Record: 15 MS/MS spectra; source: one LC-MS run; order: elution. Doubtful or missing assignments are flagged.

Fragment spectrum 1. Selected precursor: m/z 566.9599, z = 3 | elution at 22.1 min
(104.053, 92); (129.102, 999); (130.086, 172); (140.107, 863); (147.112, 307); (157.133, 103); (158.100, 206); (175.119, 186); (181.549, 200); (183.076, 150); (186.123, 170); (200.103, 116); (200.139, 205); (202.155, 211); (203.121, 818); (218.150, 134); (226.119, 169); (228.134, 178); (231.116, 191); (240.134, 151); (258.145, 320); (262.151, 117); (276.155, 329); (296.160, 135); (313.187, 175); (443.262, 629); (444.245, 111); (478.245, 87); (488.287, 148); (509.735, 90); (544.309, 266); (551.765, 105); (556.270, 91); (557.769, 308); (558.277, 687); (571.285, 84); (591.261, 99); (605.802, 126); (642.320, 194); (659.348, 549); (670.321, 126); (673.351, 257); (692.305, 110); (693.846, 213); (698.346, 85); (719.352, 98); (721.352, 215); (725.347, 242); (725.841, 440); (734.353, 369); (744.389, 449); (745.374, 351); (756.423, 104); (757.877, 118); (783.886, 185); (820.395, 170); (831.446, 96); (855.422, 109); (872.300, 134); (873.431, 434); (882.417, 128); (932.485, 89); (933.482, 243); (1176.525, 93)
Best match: K[Propionyl]QNEAAKEAETPQAK
Match probability: 0.85
Alternative assignments: [Propionyl]-KQNEAAKEAETPQAK (prob. 0.05)
These differ only in where the modification sits.
Mods: propionylation on K1
Mass error: -0.3 ppm
Protein match: Nucleolar and coiled-body phosphoprotein 1 (NOLC1, Q14978)
Protein positions: 587-601
Neutral mass: 1697.858 Da
Annotation (first sequence):
| m/z | ion |
|---|---|
| 129.10 | y1-H2O |
| 443.26 | y4 |
| 744.39 | y7 |
| 873.43 | y8 |
| 147.11 | y1 |
| 544.31 | y5 |
| 673.35 | y6 |
| 693.85 | y13 2+ |
| 200.14 | y2-H2O |
| 313.19 | b2 |
| 130.09 | y1-NH3 |
| 296.16 | b2-NH3 |
| 218.15 | y2 |
| 757.88 | y14 2+ |
| 855.42 | y8-H2O |
| 157.13 | a1 |
| 556.27 | b4 |
| 478.25 | b8 2+ |
| 698.35 | b6 |

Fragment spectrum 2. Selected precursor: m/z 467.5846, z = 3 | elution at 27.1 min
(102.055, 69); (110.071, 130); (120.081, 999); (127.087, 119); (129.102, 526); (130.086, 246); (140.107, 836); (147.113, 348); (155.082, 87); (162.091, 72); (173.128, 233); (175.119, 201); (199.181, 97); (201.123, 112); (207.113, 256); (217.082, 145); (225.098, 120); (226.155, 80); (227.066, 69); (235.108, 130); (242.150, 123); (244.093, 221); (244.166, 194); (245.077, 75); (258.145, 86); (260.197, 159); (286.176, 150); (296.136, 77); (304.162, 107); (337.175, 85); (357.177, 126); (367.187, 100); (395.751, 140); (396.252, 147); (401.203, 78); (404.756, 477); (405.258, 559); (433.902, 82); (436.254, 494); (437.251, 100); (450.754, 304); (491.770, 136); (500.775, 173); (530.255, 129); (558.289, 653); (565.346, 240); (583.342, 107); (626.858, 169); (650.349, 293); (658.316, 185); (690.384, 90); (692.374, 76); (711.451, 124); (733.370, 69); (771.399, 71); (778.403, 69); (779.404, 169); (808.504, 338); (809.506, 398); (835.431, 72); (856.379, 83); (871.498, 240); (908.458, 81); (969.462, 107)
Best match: TK[Propionyl]DEPQRETLK
Match probability: 0.90
Mods: propionylation on K2
Mass error: +0.9 ppm
Protein match: CD9 antigen (CD9, P21926)
Protein positions: 134-144
Neutral mass: 1399.732 Da
Annotation:
| m/z | ion |
|---|---|
| 558.29 | y9 2+ |
| 129.10 | y1-H2O |
| 436.25 | y7 2+ |
| 147.11 | y1 |
| 650.35 | y10 2+ |
| 130.09 | y1-NH3 |
| 871.50 | y7 |
| 500.78 | y8 2+ |
| 260.20 | y2 |
| 286.18 | b2 |
| 491.77 | y8-H2O 2+ |
| 433.90 | y10 3+ |
| 401.20 | b3 |
| 102.06 | immonium E |

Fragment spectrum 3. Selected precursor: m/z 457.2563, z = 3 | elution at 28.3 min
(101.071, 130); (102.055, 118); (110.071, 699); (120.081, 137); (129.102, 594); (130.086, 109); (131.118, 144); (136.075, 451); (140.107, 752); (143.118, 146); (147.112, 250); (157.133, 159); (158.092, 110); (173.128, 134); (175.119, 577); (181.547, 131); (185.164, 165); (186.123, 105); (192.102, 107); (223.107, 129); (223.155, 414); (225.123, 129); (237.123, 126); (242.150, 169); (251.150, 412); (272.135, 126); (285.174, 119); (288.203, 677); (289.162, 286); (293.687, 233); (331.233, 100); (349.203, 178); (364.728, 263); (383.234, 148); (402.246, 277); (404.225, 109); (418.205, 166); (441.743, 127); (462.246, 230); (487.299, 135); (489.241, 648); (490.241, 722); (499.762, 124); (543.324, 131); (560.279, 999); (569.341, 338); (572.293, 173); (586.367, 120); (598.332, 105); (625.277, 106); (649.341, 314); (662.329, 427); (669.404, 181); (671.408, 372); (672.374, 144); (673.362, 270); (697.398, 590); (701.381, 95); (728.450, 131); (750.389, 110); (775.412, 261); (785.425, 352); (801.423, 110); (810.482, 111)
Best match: VREK[Propionyl]QLAAENR
Match probability: 0.90
Mods: propionylation on K4
Mass error: -0.2 ppm
Protein match: Myosin-9 (MYH9, P35579)
Protein positions: 857-867
Neutral mass: 1368.747 Da
Annotation:
| m/z | ion |
|---|---|
| 560.28 | y5 |
| 489.24 | y4 |
| 697.40 | b5 |
| 175.12 | y1 |
| 569.34 | b4 |
| 289.16 | y2 |
| 673.36 | y6 |
| 669.40 | a5 |
| 349.20 | b5 2+ |
| 418.21 | y3 |
| 120.08 | b2-NH3 2+ |
| 101.07 | immonium Q |
| 272.14 | y2-NH3 |
| 285.17 | b4 2+ |
| 102.06 | immonium E |
| 810.48 | b6 |
| 801.42 | y7 |
| 158.09 | y1-NH3 |
| 598.33 | internal REK[Propionyl]Q |

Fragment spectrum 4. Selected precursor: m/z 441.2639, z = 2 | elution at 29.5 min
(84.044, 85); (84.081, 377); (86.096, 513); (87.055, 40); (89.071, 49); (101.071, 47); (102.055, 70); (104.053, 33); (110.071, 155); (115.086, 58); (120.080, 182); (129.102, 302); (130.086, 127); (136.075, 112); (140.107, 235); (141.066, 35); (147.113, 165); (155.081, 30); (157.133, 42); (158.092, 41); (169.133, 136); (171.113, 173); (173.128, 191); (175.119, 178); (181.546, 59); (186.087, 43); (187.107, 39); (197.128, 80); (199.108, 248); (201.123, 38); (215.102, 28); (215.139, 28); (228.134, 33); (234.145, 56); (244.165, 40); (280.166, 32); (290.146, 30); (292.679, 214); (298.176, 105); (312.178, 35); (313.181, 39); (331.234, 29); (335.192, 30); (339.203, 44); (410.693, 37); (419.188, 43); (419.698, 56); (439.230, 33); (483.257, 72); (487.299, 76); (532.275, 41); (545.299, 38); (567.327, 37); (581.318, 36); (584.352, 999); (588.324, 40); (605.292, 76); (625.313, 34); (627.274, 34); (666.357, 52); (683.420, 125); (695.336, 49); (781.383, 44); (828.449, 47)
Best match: TPVPGK[Propionyl]AR
Match probability: 0.70
Alternative assignments: PTVPPSKR (prob. 0.15)
The evidence is split between these peptides.
Neutral mass: 880.513 Da
Annotation (first sequence):
| m/z | ion |
|---|---|
| 584.35 | y5 |
| 199.11 | b2 |
| 292.68 | y5 2+ |
| 175.12 | y1 |
| 171.11 | a2 |
| 683.42 | y6 |
| 298.18 | b3 |
| 487.30 | y4 |
| 339.20 | internal PGK[Propionyl] |
| 158.09 | y1-NH3 |
| 567.33 | y5-NH3 |
| 280.17 | b3-H2O |

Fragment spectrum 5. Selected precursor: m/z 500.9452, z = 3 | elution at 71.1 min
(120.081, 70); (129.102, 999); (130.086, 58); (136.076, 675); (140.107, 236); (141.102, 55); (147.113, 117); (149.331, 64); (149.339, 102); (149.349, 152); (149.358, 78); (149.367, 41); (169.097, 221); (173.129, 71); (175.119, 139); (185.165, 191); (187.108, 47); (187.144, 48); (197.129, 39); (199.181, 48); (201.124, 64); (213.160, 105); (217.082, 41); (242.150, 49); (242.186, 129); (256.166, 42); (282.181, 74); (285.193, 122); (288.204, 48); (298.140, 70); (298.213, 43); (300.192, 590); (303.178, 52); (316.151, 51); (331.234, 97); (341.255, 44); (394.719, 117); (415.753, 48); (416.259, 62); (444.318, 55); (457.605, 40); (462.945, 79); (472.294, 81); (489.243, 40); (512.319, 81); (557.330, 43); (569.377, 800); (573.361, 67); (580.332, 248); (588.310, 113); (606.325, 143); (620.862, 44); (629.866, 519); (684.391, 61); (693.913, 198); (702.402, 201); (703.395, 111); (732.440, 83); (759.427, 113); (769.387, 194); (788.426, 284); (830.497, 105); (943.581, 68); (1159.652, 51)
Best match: KYVSQYYPK[Propionyl]LR
Match probability: 0.90
Mods: propionylation on K9
Mass error: +0.1 ppm
Protein match: Heterochromatin protein 1-binding protein 3 (HP1BP3, Q5SSJ5)
Protein positions: 283-293
Neutral mass: 1499.814 Da
Annotation:
| m/z | ion |
|---|---|
| 569.38 | y4 |
| 136.08 | immonium Y |
| 769.39 | b6 |
| 606.33 | b5 |
| 175.12 | y1 |
| 285.19 | y4 2+ |
| 588.31 | b5-H2O |
| 732.44 | y5 |
| 288.20 | y2 |

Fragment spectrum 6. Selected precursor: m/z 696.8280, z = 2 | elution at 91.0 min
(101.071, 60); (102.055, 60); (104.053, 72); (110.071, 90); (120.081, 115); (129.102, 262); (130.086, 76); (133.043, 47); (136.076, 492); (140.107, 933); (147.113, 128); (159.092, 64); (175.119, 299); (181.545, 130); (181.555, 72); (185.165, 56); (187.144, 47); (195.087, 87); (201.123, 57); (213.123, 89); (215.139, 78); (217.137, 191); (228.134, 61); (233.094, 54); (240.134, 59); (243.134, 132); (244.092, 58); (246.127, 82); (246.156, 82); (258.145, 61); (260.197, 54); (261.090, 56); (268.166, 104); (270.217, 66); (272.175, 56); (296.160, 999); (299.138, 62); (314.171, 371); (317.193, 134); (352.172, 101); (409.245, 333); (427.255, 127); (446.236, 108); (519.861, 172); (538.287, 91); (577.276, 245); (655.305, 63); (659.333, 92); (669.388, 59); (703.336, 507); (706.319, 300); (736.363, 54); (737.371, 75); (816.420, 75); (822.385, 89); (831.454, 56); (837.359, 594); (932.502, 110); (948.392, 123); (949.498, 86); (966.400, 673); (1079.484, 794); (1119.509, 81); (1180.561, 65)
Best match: EK[Propionyl]LEMEMEAAR
Match probability: 0.90
Mods: propionylation on K2
Mass error: -0.7 ppm
Protein match: Non-POU domain-containing octamer-binding protein (NONO, Q15233)
Protein positions: 294-304
Neutral mass: 1391.641 Da
Annotation:
| m/z | ion |
|---|---|
| 296.16 | b2-H2O |
| 1079.48 | y9 |
| 966.40 | y8 |
| 837.36 | y7 |
| 314.17 | b2 |
| 409.25 | b3-H2O |
| 706.32 | y6 |
| 175.12 | y1 |
| 577.28 | y5 |
| 317.19 | y3 |
| 243.13 | internal LE |
| 427.26 | b3 |
| 948.39 | y8-H2O |
| 446.24 | y4 |
| 538.29 | b4-H2O |
| 246.16 | y2 |
| 215.14 | internal LE-CO |
| 104.05 | immonium M |
| 102.06 | a1 |
| 261.09 | internal EM |
| 233.09 | internal EM-CO |

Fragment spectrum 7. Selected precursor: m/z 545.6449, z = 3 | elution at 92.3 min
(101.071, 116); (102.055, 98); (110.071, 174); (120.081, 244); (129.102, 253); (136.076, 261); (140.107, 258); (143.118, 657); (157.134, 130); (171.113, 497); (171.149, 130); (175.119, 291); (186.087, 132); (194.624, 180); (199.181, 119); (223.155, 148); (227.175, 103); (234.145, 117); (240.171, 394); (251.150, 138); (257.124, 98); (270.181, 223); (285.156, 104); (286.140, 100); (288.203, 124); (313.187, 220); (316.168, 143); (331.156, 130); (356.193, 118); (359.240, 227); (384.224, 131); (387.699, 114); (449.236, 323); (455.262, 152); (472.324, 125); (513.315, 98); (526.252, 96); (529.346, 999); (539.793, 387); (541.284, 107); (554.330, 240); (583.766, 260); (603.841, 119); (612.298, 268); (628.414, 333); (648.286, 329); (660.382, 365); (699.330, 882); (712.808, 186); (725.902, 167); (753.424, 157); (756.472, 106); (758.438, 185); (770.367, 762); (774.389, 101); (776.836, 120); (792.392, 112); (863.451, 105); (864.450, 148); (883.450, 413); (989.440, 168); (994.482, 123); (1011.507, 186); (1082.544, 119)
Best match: K[Propionyl]MLKPAFIFDGRR
Match probability: 0.40
Alternative assignments: another sequence or form (prob. 0.60)
Neutral mass: 1633.913 Da
Annotation:
| m/z | ion |
|---|---|
| 539.79 | y9 2+ |
| 660.38 | y11 2+ |
| 175.12 | y1 |
| 120.08 | immonium F |
| 194.62 | y3 2+ |
| 725.90 | y12 2+ |
| 316.17 | b2 |
| 157.13 | a1 |
| 603.84 | y10 2+ |

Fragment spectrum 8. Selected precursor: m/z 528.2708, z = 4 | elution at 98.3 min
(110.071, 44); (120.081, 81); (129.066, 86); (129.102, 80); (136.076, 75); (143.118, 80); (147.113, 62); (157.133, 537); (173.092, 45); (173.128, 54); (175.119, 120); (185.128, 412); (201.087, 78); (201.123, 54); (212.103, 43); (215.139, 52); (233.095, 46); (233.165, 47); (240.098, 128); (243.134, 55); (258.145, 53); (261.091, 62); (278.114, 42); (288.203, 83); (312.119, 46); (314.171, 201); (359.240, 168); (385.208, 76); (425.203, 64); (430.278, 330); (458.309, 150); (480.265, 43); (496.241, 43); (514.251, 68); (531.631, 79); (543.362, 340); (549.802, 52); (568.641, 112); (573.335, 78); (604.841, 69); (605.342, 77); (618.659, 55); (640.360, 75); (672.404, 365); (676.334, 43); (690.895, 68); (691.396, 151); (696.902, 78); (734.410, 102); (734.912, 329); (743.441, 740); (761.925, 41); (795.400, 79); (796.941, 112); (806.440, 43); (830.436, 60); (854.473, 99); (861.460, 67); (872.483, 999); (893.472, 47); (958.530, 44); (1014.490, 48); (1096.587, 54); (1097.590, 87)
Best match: EQMEAEIAHLKQEN[Deamidated]GILR
Match probability: 0.90
Mods: deamidation on N14
Mass error: +0.8 ppm
Protein match: Kinectin (KTN1, Q86UP2)
Protein positions: 413-430
Neutral mass: 2109.054 Da
Annotation:
| m/z | ion |
|---|---|
| 458.31 | y4 |
| 240.10 | b2-H2O |
| 175.12 | y1 |
| 796.94 | y14 2+ |
| 288.20 | y2 |
| 531.63 | y14 3+ |
| 573.34 | y5 |
| 696.90 | y12 2+ |
| 605.34 | y10 2+ iso1 |
| 640.36 | y11 2+ |
| 604.84 | y10 2+ |
| 861.46 | y15 2+ |
| 830.44 | y7 |
| 110.07 | immonium H |
| 958.53 | y8 |

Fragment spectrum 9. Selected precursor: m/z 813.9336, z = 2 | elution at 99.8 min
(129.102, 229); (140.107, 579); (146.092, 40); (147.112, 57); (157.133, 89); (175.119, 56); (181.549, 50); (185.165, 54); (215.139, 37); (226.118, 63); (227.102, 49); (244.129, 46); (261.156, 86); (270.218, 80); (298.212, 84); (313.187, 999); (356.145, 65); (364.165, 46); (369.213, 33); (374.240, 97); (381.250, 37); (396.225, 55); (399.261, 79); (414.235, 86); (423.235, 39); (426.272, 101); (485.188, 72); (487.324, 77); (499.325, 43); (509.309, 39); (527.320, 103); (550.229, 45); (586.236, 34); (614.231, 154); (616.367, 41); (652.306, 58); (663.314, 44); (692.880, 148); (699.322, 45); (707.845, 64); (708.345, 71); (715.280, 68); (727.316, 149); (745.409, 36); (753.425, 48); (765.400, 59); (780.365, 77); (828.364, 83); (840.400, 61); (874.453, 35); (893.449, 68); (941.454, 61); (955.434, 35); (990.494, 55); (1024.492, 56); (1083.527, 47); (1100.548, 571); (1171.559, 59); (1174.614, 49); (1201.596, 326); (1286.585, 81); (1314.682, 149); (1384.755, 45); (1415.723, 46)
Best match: GAK[Propionyl]LTPEEEEILNK
Match probability: 0.90
Mods: propionylation on K3
Mass error: +0.9 ppm
Protein match: Small ribosomal subunit protein eS8 (RPS8, P62241)
Protein positions: 126-139
Neutral mass: 1625.853 Da
Annotation:
| m/z | ion |
|---|---|
| 313.19 | b3 |
| 1100.55 | y9 |
| 1201.60 | y10 |
| 129.10 | y1-H2O |
| 614.23 | internal PEEEE |
| 727.32 | internal PEEEEI |
| 1314.68 | y11 |
| 527.32 | b5 |
| 426.27 | b4 |
| 374.24 | y3 |
| 261.16 | y2 |
| 298.21 | internal K[Propionyl]L |
| 270.22 | internal K[Propionyl]L-CO |
| 399.26 | internal K[Propionyl]LT |
| 487.32 | y4 |
| 485.19 | internal PEEE |
| 356.15 | internal PEE |
| 147.11 | y1 |
| 227.10 | internal PE |
| 1083.53 | y9-NH3 |
| 244.13 | y2-NH3 |
| 499.33 | a5 |
| 616.37 | y5 |
| 509.31 | b5-H2O |
| 381.25 | internal K[Propionyl]LT-H2O |
| 215.14 | internal LT |
| 745.41 | y6 |
| 874.45 | y7 |

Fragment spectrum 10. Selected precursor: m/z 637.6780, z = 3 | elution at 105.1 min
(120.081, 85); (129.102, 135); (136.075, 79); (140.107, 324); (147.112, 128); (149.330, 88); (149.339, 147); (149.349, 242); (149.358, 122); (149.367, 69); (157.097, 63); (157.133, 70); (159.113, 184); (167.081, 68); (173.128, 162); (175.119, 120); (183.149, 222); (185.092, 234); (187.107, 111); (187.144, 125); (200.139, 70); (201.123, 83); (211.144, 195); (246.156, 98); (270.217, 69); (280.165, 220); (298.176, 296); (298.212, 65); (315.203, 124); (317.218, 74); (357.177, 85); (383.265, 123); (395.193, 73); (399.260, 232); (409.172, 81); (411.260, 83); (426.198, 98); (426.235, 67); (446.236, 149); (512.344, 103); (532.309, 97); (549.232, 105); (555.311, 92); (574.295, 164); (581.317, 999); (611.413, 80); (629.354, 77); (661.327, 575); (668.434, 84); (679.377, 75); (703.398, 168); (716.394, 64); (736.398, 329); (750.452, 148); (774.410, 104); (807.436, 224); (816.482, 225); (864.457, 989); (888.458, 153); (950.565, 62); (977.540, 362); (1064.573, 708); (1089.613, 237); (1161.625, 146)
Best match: TIK[Propionyl]IVGPEENLSQAEAR
Match probability: 0.90
Mods: propionylation on K3
Mass error: +0.7 ppm
Protein match: Procollagen-lysine,2-oxoglutarate 5-dioxygenase 2 (PLOD2, O00469)
Protein positions: 356-372
Neutral mass: 1910.012 Da
Annotation:
| m/z | ion |
|---|---|
| 661.33 | y6 |
| 399.26 | b3 |
| 574.30 | y5 |
| 888.46 | y8 |
| 446.24 | y4 |
| 187.14 | a2 |
| 175.12 | y1 |
| 774.41 | y7 |
| 512.34 | b4 |
| 246.16 | y2 |
| 668.43 | b6 |
| 611.41 | b5 |

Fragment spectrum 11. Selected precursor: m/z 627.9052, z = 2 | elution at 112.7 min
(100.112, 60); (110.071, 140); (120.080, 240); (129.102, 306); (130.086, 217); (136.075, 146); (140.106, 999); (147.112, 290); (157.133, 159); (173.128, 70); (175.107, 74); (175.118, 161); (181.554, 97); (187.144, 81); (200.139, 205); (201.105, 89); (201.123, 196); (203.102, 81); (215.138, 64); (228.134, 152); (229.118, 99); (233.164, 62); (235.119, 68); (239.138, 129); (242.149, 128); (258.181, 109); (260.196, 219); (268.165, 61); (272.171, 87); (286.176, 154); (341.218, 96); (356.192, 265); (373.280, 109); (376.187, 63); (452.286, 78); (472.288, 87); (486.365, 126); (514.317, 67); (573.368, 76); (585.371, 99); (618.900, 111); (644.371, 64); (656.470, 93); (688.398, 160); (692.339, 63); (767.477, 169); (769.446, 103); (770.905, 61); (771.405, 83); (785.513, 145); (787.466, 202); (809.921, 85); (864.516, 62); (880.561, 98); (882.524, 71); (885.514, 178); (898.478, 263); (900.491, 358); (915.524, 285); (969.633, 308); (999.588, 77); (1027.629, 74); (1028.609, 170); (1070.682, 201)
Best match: K[Propionyl]TK[Propionyl]EAVLLLK
Match probability: 0.65
Alternative assignments: [Propionyl]-KTK[Propionyl]EAVLLLK (prob. 0.25)
These differ only in where the modification sits.
Protein match: Large ribosomal subunit protein uL4 (RPL4, P36578)
Protein positions: 163-172
Neutral mass: 1253.796 Da
Annotation (first sequence):
| m/z | ion |
|---|---|
| 969.63 | y8 |
| 129.10 | y1-H2O |
| 147.11 | y1 |
| 260.20 | y2 |
| 130.09 | y1-NH3 |
| 1070.68 | y9 |
| 157.13 | a1 |
| 286.18 | b2 |
| 785.51 | y7 |
| 486.37 | y4 |
| 618.90 | p-H2O 2+ |
| 258.18 | a2 |
| 373.28 | y3 |
| 769.45 | b6 |
| 656.47 | y6 |
| 452.29 | b3-H2O |
| 882.52 | b7 |
| 864.52 | b7-H2O |
| 268.17 | b2-H2O |

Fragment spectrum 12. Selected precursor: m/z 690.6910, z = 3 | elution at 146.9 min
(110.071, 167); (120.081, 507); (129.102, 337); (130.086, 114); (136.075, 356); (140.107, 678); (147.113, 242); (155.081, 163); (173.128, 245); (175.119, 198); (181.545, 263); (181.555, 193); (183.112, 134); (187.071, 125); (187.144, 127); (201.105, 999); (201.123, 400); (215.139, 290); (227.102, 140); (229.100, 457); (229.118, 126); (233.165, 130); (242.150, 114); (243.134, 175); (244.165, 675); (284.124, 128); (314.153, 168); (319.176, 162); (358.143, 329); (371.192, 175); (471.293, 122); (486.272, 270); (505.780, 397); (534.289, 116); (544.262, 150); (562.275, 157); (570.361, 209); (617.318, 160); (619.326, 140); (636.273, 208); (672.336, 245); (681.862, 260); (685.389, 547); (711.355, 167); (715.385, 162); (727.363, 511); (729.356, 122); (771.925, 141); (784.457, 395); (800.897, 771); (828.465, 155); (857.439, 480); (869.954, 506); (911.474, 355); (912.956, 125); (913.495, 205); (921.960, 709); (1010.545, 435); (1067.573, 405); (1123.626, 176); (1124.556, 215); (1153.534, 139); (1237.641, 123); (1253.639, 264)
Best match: ISMPGFK[Propionyl]GEGPEVDVNLPK
Match probability: 0.90
Mods: propionylation on K7
Mass error: +0.4 ppm
Protein match: Neuroblast differentiation-associated protein AHNAK (AHNAK, Q09666)
Neutral mass: 2069.051 Da
Annotation:
| m/z | ion |
|---|---|
| 244.17 | y2 |
| 685.39 | y6 |
| 120.08 | immonium F |
| 869.95 | y16 2+ |
| 1010.55 | y9 |
| 1067.57 | y10 |
| 201.12 | b2 |
| 505.78 | y9 2+ |
| 784.46 | y7 |
| 129.10 | y1-H2O |
| 486.27 | internal PGFK[Propionyl] |
| 1253.64 | y12 |
| 672.34 | internal PGFK[Propionyl]GE |
| 173.13 | a2 |
| 147.11 | y1 |
| 570.36 | y5 |
| 913.50 | y8 |
| 371.19 | internal K[Propionyl]GE |
| 314.15 | b3-H2O |
| 183.11 | b2-H2O |
| 284.12 | internal EGP |
| 471.29 | y4 |
| 534.29 | y10 2+ |
| 130.09 | y1-NH3 |

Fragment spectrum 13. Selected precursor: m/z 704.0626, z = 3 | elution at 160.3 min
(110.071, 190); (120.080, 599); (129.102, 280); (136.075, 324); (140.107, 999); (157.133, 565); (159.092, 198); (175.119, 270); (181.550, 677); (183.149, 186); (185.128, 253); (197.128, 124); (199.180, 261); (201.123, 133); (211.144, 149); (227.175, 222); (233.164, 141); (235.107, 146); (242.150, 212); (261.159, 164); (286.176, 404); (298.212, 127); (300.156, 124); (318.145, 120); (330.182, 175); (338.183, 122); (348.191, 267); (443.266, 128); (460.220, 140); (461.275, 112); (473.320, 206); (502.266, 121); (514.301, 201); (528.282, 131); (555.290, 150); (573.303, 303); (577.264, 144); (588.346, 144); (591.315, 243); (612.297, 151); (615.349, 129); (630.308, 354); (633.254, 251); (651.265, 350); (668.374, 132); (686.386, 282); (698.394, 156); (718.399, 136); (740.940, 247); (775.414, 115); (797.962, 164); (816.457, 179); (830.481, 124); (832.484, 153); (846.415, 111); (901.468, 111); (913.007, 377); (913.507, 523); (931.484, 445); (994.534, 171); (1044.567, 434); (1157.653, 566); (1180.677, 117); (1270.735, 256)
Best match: TK[Propionyl]TENPLILIDEVDKIGR
Match probability: 0.90
Mods: propionylation on K2
Mass error: -1.0 ppm
Protein match: Lon protease homolog, mitochondrial (LONP1, P36776)
Protein positions: 580-597
Neutral mass: 2109.166 Da
Annotation:
| m/z | ion |
|---|---|
| 1157.65 | y10 |
| 913.51 | y16 2+ iso1 |
| 931.48 | y8 |
| 1044.57 | y9 |
| 286.18 | b2 |
| 913.01 | y16 2+ |
| 630.31 | b5 |
| 175.12 | y1 |
| 1270.74 | y11 |
| 740.94 | y13 2+ |
| 473.32 | y4 |
| 816.46 | y7 |
| 797.96 | y14 2+ |
| 698.39 | p-NH3 3+ |
| 612.30 | b5-H2O |
| 588.35 | y5 |

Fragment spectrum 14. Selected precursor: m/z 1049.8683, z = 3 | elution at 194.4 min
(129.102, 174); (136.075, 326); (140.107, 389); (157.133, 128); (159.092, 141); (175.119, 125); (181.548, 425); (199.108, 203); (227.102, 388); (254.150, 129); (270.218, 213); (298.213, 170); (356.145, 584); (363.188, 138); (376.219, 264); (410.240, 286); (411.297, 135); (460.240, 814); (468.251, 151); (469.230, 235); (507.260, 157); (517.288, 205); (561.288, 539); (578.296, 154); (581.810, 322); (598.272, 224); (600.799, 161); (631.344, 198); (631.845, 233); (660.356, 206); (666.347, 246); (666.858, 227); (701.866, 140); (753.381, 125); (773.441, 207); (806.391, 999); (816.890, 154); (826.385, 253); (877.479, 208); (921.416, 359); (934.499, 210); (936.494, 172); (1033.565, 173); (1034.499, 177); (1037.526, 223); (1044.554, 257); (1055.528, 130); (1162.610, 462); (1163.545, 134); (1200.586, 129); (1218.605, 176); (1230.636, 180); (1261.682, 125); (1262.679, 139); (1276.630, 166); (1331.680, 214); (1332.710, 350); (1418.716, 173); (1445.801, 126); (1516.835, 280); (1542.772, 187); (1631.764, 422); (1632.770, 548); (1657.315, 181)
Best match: K[Propionyl]GPAPELQGVEVALAPEELELDPMAMTQK
Match probability: 0.20
Alternative assignments: [Propionyl]-KGPAPELQGVEVALAPEELELDPMAMTQK (prob. 0.10); another sequence or form (prob. 0.70)
These differ only in where the modification sits.
Neutral mass: 3146.583 Da
Annotation (first sequence):
| m/z | ion |
|---|---|
| 806.39 | y7 |
| 356.15 | internal PEE |
| 1632.77 | y14 iso1 |
| 1162.61 | b11 |
| 1631.76 | y14 |
| 227.10 | internal PE |
| 921.42 | y8 |
| 1332.71 | b13 |
| 581.81 | b11 2+ |
| 410.24 | b4 |
| 1516.84 | b15 |
| 376.22 | y3 |
| 469.23 | internal PEEL |
| 631.85 | b12 2+ iso1 |
| 666.86 | b13 2+ |
| 598.27 | internal PEELE |
| 934.50 | b9 |
| 877.48 | b8 |
| 517.29 | b10 2+ |
| 199.11 | internal PE-CO |
| 631.34 | b12 2+ |
| 1034.50 | y9 |
| 129.10 | y1-H2O |
| 1033.57 | b10 |
| 936.49 | b18 2+ |
| 1276.63 | y11 |
| 507.26 | y4 |
| 578.30 | y5 |
| 1262.68 | b12 iso1 |
| 1163.55 | y10 |
| 254.15 | b5 2+ |
| 157.13 | a1 |
| 1445.80 | b14 |
| 1261.68 | b12 |

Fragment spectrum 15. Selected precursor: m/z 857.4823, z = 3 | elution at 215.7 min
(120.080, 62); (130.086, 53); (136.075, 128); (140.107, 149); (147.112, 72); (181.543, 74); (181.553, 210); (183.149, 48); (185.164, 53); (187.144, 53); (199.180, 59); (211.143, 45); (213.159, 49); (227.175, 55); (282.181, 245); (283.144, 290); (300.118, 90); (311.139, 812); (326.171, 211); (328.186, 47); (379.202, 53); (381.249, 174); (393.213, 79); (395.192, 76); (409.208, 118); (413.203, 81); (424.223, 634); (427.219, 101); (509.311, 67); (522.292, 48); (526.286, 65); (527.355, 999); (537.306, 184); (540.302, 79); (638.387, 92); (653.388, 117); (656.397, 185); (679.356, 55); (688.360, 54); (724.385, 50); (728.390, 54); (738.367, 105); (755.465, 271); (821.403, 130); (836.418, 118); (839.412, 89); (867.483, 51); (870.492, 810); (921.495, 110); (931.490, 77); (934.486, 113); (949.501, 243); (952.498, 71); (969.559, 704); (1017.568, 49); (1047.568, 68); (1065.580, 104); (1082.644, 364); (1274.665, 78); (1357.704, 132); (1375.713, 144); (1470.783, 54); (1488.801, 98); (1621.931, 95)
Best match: YFILPDSLPLDTLLVDVEPK[Propionyl]VK
Match probability: 0.90
Mods: propionylation on K20
Mass error: -1.7 ppm
Protein match: Small nuclear ribonucleoprotein Sm D1 (SNRPD1, P62314)
Protein positions: 67-88
Neutral mass: 2569.425 Da
Annotation:
| m/z | ion |
|---|---|
| 527.36 | y4 |
| 311.14 | b2 |
| 870.49 | y7 |
| 969.56 | y8 |
| 424.22 | b3 |
| 1082.64 | y9 |
| 283.14 | a2 |
| 755.47 | y6 |
| 282.18 | internal PK[Propionyl] |
| 949.50 | b8 |
| 326.17 | internal LPD |
| 656.40 | y5 |
| 537.31 | b4 |
| 381.25 | internal PK[Propionyl]V |
| 1375.71 | b12 |
| 1357.70 | b12-H2O |
| 136.08 | immonium Y |
| 836.42 | b7 |
| 653.39 | internal PLDTLL |
| 427.22 | internal PLDT |
| 1488.80 | b13 |
| 1621.93 | y14 |
| 638.39 | y5-H2O |
| 300.12 | internal PDS |
| 413.20 | internal LPDS |
| 540.30 | internal PLDTL |
| 1274.67 | b11 |
| 931.49 | b8-H2O |
| 147.11 | y1 |
| 509.31 | a4 |
| 120.08 | immonium F |
| 199.18 | internal IL-CO |
| 227.18 | internal IL |
| 1470.78 | b13-H2O |
| 130.09 | y1-NH3 |
| 185.16 | internal LV-CO |
| 213.16 | internal LV |
| 1017.57 | y18 2+ |
| 183.15 | internal LP-CO |
| 328.19 | internal LVD |
| 211.14 | internal LP |

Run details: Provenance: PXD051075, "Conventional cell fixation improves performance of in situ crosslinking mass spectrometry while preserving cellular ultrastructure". The study covers Escherichia coli and Homo sapiens. The sample: strain: A549; material: cells; treatment: 4% formaldehyde fixation; dose: 1 mM labeling reagent; time: 30 min labeling; medium: Ham's F-12K with 10% FBS. Proteolysis: trypsin. Recorded with HCD fragmentation (instrument: Orbitrap Eclipse).